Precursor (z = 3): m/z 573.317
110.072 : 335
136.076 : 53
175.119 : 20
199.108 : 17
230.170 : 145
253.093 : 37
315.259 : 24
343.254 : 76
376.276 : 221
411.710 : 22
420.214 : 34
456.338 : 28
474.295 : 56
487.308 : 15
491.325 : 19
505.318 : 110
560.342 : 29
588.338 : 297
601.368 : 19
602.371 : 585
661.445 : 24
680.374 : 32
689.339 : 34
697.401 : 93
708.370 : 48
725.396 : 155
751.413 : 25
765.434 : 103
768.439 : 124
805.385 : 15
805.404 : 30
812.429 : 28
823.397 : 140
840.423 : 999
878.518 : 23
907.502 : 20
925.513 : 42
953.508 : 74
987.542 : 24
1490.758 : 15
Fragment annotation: 110.072 is immonium H; 136.076 is immonium Y; 230.170 is intact tag; 253.093 is int(HD); 315.259 is a1; 343.254 is b1; 376.276 is y1; 411.710 is b5-H2O 2+; 474.295 is b2; 487.308 is y2-H2O; 505.318 is y2; 560.342 is a3; 588.338 is b3; 602.371 is y3; 697.401 is a4; 708.370 is b4-NH3; 725.396 is b4; 765.434 is y4; 812.429 is a5; 823.397 is b5-NH3; 840.423 is b5; 878.518 is y5; 925.513 is a6; 953.508 is b6
Candidate: (tmt)-LMNHDLYPEK(tmt)
Certainty: 0.99
Formula: C72[13C]8H126N16[15N]2O21S
Explained intensity: 89%
Cleavages seen: 9 of 9
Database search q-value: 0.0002
Neutral mass: 1716.929 Da
Order taken from the database: none

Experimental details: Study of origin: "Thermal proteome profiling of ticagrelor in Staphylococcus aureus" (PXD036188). organism=Staphylococcus aureus. Proteins were proteolysed with trypsin. The instrument was Q Exactive.